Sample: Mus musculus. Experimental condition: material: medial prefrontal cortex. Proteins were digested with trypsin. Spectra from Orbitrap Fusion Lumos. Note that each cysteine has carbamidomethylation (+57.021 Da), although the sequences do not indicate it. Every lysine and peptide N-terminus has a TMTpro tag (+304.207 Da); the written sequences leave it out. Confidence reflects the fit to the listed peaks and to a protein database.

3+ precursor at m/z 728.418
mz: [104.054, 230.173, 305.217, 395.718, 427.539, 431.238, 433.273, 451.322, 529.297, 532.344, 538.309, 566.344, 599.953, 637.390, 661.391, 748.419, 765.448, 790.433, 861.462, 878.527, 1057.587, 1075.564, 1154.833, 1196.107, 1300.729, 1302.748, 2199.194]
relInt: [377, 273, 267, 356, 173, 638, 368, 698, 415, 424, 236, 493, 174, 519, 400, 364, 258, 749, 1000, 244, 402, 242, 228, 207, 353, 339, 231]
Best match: QVEEALTMVIQADK 99%
Formula: C83[13C]14H165N19[15N]4O30S
Calculated monoisotopic mass: 2182.2165 Da
Explained intensity: 63%
Bond coverage: 10 of 13
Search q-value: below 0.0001
Protein: Janus kinase and microtubule-interacting protein 3 (Jakmip3, Q5DTN8)
Residues the ladder does not order: L6-V9
Matched peaks: M immonium at 104.05; cleaved tag at 305.22; b1 at 433.27; y1 at 451.32; b2 at 532.34; y2 at 566.34; y3 at 637.39; b3 at 661.39; y4-NH3 at 748.42; y4 at 765.45; b4 at 790.43; b5 at 861.46; y5 at 878.53; b7-H2O at 1057.59